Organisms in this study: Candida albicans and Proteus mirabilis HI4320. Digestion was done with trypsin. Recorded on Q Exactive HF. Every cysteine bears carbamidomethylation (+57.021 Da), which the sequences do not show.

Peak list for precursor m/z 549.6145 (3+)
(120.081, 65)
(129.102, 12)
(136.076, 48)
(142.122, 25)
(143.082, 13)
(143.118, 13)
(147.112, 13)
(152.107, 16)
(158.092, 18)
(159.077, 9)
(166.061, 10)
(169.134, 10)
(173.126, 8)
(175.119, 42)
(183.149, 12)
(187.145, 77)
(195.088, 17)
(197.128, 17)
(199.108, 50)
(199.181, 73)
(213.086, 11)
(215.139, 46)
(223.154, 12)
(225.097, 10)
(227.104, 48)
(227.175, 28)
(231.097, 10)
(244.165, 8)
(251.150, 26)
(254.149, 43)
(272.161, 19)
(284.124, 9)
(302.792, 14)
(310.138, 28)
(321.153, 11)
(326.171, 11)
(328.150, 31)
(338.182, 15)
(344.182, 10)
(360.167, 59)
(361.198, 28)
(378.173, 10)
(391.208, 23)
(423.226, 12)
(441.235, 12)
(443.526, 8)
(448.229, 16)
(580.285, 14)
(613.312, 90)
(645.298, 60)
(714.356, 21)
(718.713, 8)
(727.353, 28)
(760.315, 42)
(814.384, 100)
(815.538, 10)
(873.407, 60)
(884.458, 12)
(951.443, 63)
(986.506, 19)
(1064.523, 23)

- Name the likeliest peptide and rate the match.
  AAPETILHSFNQYR (99%)

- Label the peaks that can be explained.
  120.081 imm F, 136.076 imm Y, 143.082 b2+, 158.092 y1-NH3+, 175.119 y1+, 310.138 int. PET-H2O, 321.153 y2-NH3+, 326.171 int. ETI-H2O, 328.150 int. PET, 338.182 y2+, 344.182 int. ETI, 441.235 int. PETI, 448.229 y3-H2O+, 580.285 y4+, 727.353 y5+, 814.384 y6+, 951.443 y7+, 1064.523 y8+